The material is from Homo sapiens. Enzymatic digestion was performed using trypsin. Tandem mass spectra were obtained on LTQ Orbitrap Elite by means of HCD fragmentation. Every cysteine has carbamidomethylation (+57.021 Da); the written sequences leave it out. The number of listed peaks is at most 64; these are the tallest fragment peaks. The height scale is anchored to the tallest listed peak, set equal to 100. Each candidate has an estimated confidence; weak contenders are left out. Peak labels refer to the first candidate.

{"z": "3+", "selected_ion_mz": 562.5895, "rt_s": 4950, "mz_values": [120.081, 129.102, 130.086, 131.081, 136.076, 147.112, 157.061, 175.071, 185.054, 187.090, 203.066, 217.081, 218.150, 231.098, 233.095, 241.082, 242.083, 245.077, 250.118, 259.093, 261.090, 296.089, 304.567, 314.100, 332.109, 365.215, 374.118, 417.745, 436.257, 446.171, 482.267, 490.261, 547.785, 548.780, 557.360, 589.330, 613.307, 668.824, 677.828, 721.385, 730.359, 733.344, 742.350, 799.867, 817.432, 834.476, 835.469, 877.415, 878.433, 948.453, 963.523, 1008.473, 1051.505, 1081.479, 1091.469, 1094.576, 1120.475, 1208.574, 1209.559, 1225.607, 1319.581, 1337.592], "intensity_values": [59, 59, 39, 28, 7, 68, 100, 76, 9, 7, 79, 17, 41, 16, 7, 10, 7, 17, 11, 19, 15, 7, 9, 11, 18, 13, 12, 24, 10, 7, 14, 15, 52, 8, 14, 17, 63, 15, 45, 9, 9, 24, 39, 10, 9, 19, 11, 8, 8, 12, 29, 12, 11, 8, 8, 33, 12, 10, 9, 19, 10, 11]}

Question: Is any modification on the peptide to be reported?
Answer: None.

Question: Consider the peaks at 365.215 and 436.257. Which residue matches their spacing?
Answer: The observed gap, 71.042, agrees with the residue mass of alanine (A), 71.037.

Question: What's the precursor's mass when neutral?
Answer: (m/z − 1.00728) × 3 = 1684.747 Da.

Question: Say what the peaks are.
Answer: 147.112: y1+ +K, 218.150: y2+ +A, 365.215: y3+ +F, 436.257: y4+ +A, 834.476: y7+ +LRE, 417.745: y7++, 963.523: y8+ +E, 482.267: y8++, 1094.576: y9+ +M, 547.785: y9++, 1225.607: y10+ +M, 613.307: y10++, 677.828: y11++ +E, 742.350: y12++ +E, 799.867: y13++ +D, 203.066: b2+ +SD, 332.109: b3+ +E, 129.102: y1-H2O+, 130.086: y1-NH3+, 1208.574: y10-NH3+, 668.824: y11-H2O++, 733.344: y12-H2O++, 185.054: b2-H2O+, 314.100: b3-H2O+, 175.071: a2+, 217.081: internal DE-CO, 231.098: internal EE-CO, 233.095: internal EM-CO, 241.082: internal EE-H2O, 245.077: internal DE, 259.093: internal EE, 261.090: internal EM, 374.118: internal DEE, 120.081: imm(F)

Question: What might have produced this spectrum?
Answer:
1) SDEEMMELREAFAK (confidence 0.99)

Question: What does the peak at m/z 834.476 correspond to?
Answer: That peak, m/z 834.476, is y7+: the last 7 residues (LREAFAK), charge 1+.

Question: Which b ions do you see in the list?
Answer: b2 and b3.

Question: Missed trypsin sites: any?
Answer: Missed after R9; count 1.

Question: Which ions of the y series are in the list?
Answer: y1, y2, y3, y4, y7, y8, y9, y10, y11, y12 and y13.